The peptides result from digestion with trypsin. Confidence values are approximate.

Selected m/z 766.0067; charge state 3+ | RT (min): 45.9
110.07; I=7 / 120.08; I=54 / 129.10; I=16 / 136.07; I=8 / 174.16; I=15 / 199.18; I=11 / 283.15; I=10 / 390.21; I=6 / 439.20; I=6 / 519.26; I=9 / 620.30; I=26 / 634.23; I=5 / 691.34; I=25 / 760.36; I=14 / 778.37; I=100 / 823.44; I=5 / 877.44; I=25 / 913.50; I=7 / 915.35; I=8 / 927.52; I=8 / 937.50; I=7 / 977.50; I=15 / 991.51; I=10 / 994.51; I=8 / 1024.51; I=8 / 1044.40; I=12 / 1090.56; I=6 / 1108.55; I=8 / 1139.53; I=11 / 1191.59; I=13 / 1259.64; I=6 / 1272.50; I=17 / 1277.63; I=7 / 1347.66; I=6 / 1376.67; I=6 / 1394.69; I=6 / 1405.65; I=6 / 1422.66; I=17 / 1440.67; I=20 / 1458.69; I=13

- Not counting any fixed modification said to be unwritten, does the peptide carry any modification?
  Yes, the following: oxidation on M6.

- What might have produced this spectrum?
  FYQAEM(ox)EELDFVSATEQSR
Confidence: very high

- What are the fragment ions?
    390.21 y3 +QSR
  519.26 y4 +E
  620.30 y5 +T
  691.34 y6 +A
  778.37 y7 +S
  877.44 y8 +V
  1024.51 y9 +F
  1139.53 y10 +D
  439.20 b3 +FYQ
  915.35 b7
  1044.40 b8 +E
  1272.50 b10 +LD
  760.36 y7-H2O
  120.08 imm. F
  136.07 imm. Y